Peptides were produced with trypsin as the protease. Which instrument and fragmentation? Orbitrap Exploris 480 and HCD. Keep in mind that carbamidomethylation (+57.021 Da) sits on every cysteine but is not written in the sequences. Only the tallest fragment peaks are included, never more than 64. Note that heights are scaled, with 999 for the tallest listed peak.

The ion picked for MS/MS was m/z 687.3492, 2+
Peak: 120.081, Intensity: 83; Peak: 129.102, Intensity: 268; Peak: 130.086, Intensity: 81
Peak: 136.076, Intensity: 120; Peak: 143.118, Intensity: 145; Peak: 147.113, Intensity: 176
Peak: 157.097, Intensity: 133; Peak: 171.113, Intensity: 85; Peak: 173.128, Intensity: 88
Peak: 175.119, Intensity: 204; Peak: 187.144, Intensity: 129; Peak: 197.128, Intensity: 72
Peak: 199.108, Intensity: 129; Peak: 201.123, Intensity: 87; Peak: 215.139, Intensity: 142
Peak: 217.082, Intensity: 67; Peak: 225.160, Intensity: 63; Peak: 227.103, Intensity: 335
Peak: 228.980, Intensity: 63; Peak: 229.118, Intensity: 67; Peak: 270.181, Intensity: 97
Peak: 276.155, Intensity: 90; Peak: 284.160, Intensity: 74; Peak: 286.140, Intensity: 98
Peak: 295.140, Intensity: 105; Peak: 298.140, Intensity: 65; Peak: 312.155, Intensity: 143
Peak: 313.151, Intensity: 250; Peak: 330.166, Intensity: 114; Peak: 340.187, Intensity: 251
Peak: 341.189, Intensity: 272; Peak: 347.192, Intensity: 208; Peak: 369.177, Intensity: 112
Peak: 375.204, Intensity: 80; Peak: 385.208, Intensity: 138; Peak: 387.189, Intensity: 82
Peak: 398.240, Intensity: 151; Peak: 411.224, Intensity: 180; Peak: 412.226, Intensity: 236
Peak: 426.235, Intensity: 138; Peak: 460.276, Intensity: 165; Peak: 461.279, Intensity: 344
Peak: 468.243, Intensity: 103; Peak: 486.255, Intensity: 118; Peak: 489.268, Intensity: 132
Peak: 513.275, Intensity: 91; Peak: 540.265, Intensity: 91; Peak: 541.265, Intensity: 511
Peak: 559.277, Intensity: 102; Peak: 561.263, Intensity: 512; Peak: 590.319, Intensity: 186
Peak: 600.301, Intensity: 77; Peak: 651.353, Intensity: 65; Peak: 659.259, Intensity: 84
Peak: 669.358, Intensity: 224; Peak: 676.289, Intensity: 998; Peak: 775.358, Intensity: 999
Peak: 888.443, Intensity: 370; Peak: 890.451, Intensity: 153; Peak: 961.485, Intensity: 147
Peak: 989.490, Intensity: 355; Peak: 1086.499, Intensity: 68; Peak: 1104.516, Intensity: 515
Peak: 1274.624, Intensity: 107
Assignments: 129.10 = a2, 143.12 = int GI-28, 157.10 = b2, 171.11 = int GI, 175.12 = y1, 187.14 = int TL-28, 197.13 = int TL-18, 201.12 = int ID-28, 215.14 = int TL, 217.08 = int DT, 229.12 = int ID, 270.18 = b3, 286.14 = int GID, 312.16 = int IDT-18, 330.17 = int IDT, 385.21 = b4, 387.19 = int GIDT, 468.24 = b5-18, 486.26 = b5, 561.26 = y5, 600.30 = y11-18(2+), 659.26 = y6-17, 676.29 = y6, 775.36 = y7, 888.44 = y8, 989.49 = y9, 1086.50 = y10-18, 1104.52 = y10, 1274.62 = y12
Top hit: VGIDTLVDGEAER, probability 99%
Modified residues: none
Chemical formula: C57H96N16O23
Calculated mass: 1372.6834 Da
Explained intensity: 53%
Cleavages seen: 9 of 12
Order not fixed by the main ion series: G9-E12